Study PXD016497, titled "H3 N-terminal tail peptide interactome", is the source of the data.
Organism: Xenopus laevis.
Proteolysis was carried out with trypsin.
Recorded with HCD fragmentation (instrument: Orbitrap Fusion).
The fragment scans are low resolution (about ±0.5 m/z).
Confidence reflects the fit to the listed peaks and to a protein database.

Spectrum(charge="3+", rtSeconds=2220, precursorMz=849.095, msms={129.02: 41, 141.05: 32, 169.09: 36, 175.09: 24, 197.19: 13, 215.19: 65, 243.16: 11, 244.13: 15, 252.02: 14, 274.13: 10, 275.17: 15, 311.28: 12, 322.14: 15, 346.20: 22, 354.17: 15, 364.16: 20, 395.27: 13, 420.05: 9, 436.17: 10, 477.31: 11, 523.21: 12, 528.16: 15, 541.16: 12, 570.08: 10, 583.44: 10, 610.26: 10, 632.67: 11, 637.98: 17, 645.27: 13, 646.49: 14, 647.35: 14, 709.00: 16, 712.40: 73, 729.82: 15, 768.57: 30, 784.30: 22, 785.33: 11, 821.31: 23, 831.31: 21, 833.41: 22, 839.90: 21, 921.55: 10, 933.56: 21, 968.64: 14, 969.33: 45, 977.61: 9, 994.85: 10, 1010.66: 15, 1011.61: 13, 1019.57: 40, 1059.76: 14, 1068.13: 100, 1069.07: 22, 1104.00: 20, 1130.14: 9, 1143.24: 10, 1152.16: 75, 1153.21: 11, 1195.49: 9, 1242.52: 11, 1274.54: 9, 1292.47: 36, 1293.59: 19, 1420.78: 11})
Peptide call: EIPAPTATVASSKPSMSEDELEKK, 99%
Modified residues: none
Formula: C108H181N27O41S
Monoisotopic mass: 2544.2629 Da
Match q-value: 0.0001
Annotation:
mz,ion
1068.13,y20^2
1152.16,y22^2
712.40,y20^3
215.19,a2
969.33,y18^2
129.02,y1-18
1019.57,y19^2
1292.47,y11
768.57,y22^3
833.41,y15^2
933.56,y17^2 or b10-18
1104.00,y21^2
1293.59,y11 iso1
1010.66,y19-18^2 or a11
275.17,y2
322.14,b3-18
646.49,y5 or y18^3
243.16,b2
1420.78,y12
1143.24,y22-18^2
1274.54,y11-18
1195.49,y10
977.61,y8